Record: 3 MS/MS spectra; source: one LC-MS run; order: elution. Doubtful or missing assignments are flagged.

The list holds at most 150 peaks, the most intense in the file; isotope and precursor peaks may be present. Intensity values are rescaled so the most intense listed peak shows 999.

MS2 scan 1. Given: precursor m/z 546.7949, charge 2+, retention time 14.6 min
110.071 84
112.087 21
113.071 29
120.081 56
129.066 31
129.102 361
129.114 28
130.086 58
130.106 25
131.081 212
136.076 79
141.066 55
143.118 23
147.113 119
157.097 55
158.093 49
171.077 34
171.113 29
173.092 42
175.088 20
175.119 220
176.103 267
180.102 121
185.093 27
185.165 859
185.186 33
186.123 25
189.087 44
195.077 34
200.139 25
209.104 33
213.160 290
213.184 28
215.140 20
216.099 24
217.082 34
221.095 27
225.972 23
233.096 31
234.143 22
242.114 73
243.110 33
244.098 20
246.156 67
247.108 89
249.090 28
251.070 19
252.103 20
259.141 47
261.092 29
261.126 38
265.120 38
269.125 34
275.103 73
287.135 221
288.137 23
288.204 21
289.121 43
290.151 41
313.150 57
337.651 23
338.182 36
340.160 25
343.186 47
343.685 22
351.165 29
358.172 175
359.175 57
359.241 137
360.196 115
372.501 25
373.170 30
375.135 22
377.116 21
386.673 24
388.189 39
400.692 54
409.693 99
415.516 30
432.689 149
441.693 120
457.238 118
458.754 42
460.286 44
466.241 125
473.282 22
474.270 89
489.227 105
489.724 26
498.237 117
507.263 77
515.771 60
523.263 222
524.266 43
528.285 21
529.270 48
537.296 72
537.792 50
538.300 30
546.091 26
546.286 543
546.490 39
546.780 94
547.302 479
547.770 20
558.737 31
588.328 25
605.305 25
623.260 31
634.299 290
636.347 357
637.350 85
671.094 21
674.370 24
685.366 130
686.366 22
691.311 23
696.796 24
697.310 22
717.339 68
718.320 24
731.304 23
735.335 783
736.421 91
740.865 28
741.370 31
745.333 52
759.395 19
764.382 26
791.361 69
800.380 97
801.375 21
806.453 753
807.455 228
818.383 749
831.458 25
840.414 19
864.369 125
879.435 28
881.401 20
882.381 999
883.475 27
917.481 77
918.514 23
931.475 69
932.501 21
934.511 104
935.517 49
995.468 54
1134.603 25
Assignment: [+57.0215]-TQAVIGQYR
Assignment confidence: 90%
Modified residues: carbamidomethylation on the N-terminus
Precursor error: +2.6 ppm
Precursor neutral mass: 1091.575 Da
Order taken from the database: none
Explained peaks: 175.119 [y(1)], 338.182 [y(2)], 466.241 [y(3)], 523.263 [y(4)], 636.347 [y(5)], 806.453 [y(7)], 934.511 [y(8)], 287.135 [b(2)], 358.172 [b(3)], 457.238 [b(4)], 158.093 [y(1)-17], 917.481 [y(8)-17], 269.125 [b(2)-18], 340.160 [b(3)-18], 131.081 [a(1)], 259.141 [a(2)], 112.087 [imm(R-17)], 129.114 [imm(R)], 136.076 [imm(Y)], 288.137 [b(2)+i], 359.175 [b(3)+i], 524.266 [y(4)+i], 637.350 [y(5)+i], 807.455 [y(7)+i], 935.517 [y(8)+i]

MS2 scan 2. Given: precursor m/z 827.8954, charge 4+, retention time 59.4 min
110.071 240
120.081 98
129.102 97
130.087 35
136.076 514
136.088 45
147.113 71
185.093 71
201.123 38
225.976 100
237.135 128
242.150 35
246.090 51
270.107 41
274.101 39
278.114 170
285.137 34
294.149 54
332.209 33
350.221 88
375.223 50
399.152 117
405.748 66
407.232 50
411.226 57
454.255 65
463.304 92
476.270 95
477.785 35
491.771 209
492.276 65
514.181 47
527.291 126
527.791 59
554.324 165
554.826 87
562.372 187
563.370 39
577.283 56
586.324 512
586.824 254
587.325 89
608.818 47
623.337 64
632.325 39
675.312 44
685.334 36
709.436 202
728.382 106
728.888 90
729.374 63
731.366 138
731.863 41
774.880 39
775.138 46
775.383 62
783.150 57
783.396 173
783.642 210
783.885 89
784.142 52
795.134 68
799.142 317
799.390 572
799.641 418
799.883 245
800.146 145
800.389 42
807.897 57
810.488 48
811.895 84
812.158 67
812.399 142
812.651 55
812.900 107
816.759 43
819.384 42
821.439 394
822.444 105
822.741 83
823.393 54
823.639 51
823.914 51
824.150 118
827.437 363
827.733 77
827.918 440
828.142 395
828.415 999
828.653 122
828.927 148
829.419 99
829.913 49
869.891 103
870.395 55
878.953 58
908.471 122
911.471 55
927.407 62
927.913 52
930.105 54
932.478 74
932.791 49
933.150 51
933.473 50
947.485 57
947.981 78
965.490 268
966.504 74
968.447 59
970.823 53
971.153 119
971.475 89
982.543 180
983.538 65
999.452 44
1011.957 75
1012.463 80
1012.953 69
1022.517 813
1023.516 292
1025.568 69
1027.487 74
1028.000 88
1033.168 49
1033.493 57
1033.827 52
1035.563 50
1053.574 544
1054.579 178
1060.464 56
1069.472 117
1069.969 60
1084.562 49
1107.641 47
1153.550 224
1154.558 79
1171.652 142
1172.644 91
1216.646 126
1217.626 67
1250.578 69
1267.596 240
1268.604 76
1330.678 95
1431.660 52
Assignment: DPGEN[+0.9840]GKDNTLIC[+57.0215]HVSDFHPPDITIQLM[+15.9949]K
Assignment confidence: 80%
Precursor neutral mass: 3307.552 Da
Explained peaks: 147.113 [y(1)], 294.149 [y(2)], 407.232 [y(3)], 375.223 [y(6)^2], 1171.652 [y(10)], 586.324 [y(10)^2], 728.382 [y(12)^2], 878.953 [y(15)^2], 947.485 [y(16)^2], 1027.487 [y(17)^2], 685.334 [y(17)^3], 932.478 [y(24)^3], 970.823 [y(25)^3], 774.880 [y(27)^4], 799.142 [y(28)^4], 270.107 [b(3)], 399.152 [b(4)], 514.181 [b(5)], 869.891 [b(16)^2], 927.407 [b(17)^2], 1069.472 [b(19)^2], 129.102 [y(1)-18], 130.087 [y(1)-17], 1107.641 [y(10)-64], 554.324 [y(10)-64^2], 1060.464 [b(19)-18^2], 185.093 [a(2)], 811.895 [precursor-64^4], 823.393 [precursor-18^4], 823.639 [precursor-17^4], 110.071 [imm(H)], 120.081 [imm(F)], 554.826 [y(10)-64^2+i], 586.824 [y(10)^2+i], 587.325 [y(10)^2+2i], 728.888 [y(12)^2+i], 799.390 [y(28)^4+i], 799.641 [y(28)^4+2i], 870.395 [b(16)^2+i], 927.913 [b(17)^2+i], 947.981 [y(16)^2+i], 971.153 [y(25)^3+i], 1069.969 [b(19)^2+i]

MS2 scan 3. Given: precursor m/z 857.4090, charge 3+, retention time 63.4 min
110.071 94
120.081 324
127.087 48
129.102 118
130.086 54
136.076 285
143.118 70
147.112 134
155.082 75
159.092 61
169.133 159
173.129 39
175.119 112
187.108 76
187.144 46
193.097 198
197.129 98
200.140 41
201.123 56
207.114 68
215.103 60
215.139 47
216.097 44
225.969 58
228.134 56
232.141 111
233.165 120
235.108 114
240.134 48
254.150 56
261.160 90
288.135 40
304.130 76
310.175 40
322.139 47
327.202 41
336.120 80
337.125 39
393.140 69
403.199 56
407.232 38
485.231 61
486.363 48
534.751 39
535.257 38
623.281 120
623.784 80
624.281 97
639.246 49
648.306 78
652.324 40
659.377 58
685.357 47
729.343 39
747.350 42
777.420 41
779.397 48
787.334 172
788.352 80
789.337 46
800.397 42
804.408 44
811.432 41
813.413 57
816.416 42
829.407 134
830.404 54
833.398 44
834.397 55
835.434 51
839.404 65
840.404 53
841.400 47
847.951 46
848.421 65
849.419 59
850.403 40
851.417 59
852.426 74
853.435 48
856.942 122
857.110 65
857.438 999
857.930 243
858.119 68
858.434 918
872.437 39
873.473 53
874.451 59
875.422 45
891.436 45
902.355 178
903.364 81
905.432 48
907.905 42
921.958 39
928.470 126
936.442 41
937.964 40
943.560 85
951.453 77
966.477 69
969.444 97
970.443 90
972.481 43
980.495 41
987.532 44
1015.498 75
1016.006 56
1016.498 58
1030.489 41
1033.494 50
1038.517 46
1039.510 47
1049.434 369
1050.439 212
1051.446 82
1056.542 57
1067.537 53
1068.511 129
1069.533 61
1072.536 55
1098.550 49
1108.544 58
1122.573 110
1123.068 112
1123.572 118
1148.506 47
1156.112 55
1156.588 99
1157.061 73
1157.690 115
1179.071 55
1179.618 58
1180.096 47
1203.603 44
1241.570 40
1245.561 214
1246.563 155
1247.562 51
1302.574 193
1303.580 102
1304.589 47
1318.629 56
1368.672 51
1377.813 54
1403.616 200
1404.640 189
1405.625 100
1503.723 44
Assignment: YASVYN[+0.9840]GVNVVTGPVFDYNYDGR
Assignment confidence: 55%
Alternatives: YASVYNGVNVVTGPVFDYNYDGR selected as M+1 (prob. 25%); YASVYNGVN[+0.9840]VVTGPVFDYNYDGR (prob. 10%)
Either deamidation, or the instrument picked a heavier isotope.
Precursor neutral mass: 2569.205 Da
Explained peaks, assuming the first: 175.119 [y(1)], 232.141 [y(2)], 787.334 [y(6)], 902.355 [y(7)], 1049.434 [y(8)], 1148.506 [y(9)], 1245.561 [y(10)], 623.281 [y(10)^2], 1302.574 [y(11)], 1403.616 [y(12)], 936.442 [y(17)^2], 235.108 [b(2)], 322.139 [b(3)], 969.444 [b(9)], 1068.511 [b(10)], 304.130 [b(3)-18], 403.199 [b(4)-18], 1503.723 [b(15)-18], 207.114 [a(2)], 254.150 [int GPV], 336.120 [int YN[+0.9840]G], 393.140 [int DYN], 120.081 [imm(F)], 136.076 [imm(Y)], 337.125 [int YN[+0.9840]G+i], 623.784 [y(10)^2+i], 624.281 [y(10)^2+2i], 903.364 [y(7)+i], 970.443 [b(9)+i], 1050.439 [y(8)+i], 1051.446 [y(8)+2i], 1246.563 [y(10)+i], 1247.562 [y(10)+2i], 1303.580 [y(11)+i], 1304.589 [y(11)+2i]

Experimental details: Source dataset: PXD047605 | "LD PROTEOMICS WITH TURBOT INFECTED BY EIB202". Species: Scophthalmus maximus. Experimental condition: material: liver lipid droplets; time: 48 hours post-injection; treatment: PBS injection (control). The protein sample was treated with trypsin for digestion. Data were collected with HCD fragmentation on Q Exactive HF.